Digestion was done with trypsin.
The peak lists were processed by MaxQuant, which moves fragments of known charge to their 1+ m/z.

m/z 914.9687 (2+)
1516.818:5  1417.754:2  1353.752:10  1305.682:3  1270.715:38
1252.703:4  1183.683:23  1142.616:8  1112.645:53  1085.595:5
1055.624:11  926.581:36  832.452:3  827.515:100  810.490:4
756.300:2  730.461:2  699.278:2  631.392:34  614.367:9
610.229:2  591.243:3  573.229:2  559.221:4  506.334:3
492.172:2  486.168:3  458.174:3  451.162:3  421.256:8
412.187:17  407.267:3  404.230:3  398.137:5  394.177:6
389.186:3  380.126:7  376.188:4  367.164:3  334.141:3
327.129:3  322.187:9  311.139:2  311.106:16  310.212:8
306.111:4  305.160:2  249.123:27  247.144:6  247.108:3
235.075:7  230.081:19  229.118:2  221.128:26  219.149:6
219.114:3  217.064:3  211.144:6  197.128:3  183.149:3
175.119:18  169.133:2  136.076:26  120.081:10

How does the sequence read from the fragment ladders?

The 2+ precursor at m/z 914.9687 corresponds to a neutral mass of 1827.923 Da.

y series read C-terminus first; origin at water plus a proton (19.018):
y1 175.119: +156.101 = R
y2 322.187: +147.068 = F
y3 421.256: +99.069 = V
y5 631.392: +210.136 = a gap that may be L/I + P (this step gives no order)
y6 730.461: +99.069 = V
y7 827.515: +97.054 = P
y8 926.581: +99.066 = V
y9 1055.624: +129.043 = E
y10 1112.645: +57.021 = G
y11 1183.683: +71.038 = A
y12 1270.715: +87.032 = S
y13 1417.754: +147.039 = M(+15.99)
Difference between MH+ and the last y ion: 411.18 = a gap, not read here

b series, read from the N-terminus, starting from a proton (1.007):
b2 249.123: +248.116 = a gap that may be F + T (this step gives no order)
b3 412.187: +163.064 = Y
b4 559.221: +147.034 = M(+15.99)

Putting the steps together: <gap 248.116>YM[Oxidation]SAGEVPV<gap 210.136>VFR. This is not a full sequence.

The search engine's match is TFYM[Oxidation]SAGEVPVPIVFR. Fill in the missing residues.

TF accounts for the 248.116 gap (calc. 248.116).
PI accounts for the 210.136 gap (calc. 210.137).
Calculated mass 1827.923 Da; observed 1827.923 Da.

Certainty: 99%
Ions assigned:
175.12 y1
322.19 y2
421.26 y3
631.39 y5
730.46 y6
827.52 y7
926.58 y8
1055.62 y9
1112.65 y10
1183.68 y11
1270.72 y12
1417.75 y13
249.12 b2
412.19 b3
559.22 b4
305.16 y2-NH3
404.23 y3-NH3
614.37 y5-NH3
810.49 y7-NH3
1252.70 y12-H2O
1353.75 y13-CH4SO
1516.82 y14-CH4SO
394.18 b3-H2O
699.28 b6-H2O
756.30 b7-H2O
221.13 a2
169.13 int(VP-CO)
183.15 int(PI-CO)
197.13 int(VP)
211.14 int(PI)
217.06 int(M[Oxidation]S-H2O)
219.15 int(VF-CO)
229.12 int(EV)
235.08 int(M[Oxidation]S)
247.14 int(VF)
306.11 int(M[Oxidation]SA)
310.21 int(VPI)
311.11 int(YM[Oxidation])
311.14 int(FY)
380.13 int(YM[Oxidation]S-H2O)
398.14 int(YM[Oxidation]S)
407.27 int(PVPI)
458.17 int(FYM[Oxidation])
506.33 int(PVPIV)
120.08 F immonium
136.08 Y immonium